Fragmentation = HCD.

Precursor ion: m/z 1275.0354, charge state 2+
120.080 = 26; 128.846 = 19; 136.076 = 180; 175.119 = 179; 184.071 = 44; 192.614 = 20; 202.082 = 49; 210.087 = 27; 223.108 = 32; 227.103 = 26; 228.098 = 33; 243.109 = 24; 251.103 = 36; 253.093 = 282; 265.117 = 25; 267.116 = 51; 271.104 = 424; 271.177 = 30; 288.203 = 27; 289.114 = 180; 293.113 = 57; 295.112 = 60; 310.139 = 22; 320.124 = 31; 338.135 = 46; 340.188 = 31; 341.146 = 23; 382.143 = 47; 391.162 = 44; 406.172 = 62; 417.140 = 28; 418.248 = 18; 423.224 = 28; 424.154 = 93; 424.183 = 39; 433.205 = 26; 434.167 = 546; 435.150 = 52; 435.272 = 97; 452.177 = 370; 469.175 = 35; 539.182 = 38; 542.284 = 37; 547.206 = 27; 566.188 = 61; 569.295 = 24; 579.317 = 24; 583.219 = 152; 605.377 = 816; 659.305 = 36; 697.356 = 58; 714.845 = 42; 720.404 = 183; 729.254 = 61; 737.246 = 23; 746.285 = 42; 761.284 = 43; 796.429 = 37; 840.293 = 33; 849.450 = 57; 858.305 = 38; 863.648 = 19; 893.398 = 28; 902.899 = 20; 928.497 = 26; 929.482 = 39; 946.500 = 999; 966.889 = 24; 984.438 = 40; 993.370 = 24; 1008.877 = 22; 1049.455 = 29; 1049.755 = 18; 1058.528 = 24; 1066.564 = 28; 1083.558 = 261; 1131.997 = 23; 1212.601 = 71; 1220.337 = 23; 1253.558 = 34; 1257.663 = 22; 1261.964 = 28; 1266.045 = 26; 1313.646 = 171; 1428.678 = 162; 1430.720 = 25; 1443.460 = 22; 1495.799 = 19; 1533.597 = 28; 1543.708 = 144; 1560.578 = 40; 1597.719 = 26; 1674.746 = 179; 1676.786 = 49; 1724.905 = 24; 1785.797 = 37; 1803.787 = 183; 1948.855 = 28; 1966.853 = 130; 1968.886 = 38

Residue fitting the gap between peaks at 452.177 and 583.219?
Measured gap 131.042 versus residue mass 131.040: a match to methionine (M).

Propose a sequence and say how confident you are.
[Carbamyl]-ASSYMYEMDDTEHPEDGIFIR
Confidence in the match: 0.99
Alternatives: nothing close

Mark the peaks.
175.12 (y1 +R); 288.20 (y2 +I); 435.27 (y3 +F); 605.38 (y5 +GI); 720.40 (y6 +D); 849.45 (y7 +E); 946.50 (y8 +P); 1083.56 (y9 +H); 1212.60 (y10 +E); 1313.65 (y11 +T); 1428.68 (y12 +D); 714.85 (y12 2+); 1543.71 (y13 +D); 1674.75 (y14 +M); 1803.79 (y15 +E); 1966.85 (y16 +Y); 1049.46 (y17 2+ +M); 202.08 (b2 +[Carbamyl]-AS); 289.11 (b3 +S); 452.18 (b4 +Y); 583.22 (b5 +M); 746.29 (b6 +Y); 271.18 (y2-NH3); 418.25 (y3-NH3); 928.50 (y8-H2O); 929.48 (y8-NH3); 893.40 (y15-H2O 2+); 1948.86 (y16-H2O); 184.07 (b2-H2O); 271.10 (b3-H2O); 434.17 (b4-H2O); 424.18 (a4); 223.11 (int(SY-CO)); 227.10 (int(PE)); 251.10 (int(SY)); 265.12 (int(YE-CO)); 267.12 (int(YM-CO)); 293.11 (int(YE)); 295.11 (int(YM)); 320.12 (int(SSY-H2O)); 338.14 (int(SSY)); 382.14 (int(SYM)); 424.15 (int(MYE)); 433.21 (int(DGIF)); 469.18 (int(SSYM)); 539.18 (int(YEMD)); 659.31 (int(PEDGIF)); 120.08 (Imm-F); 136.08 (Imm-Y)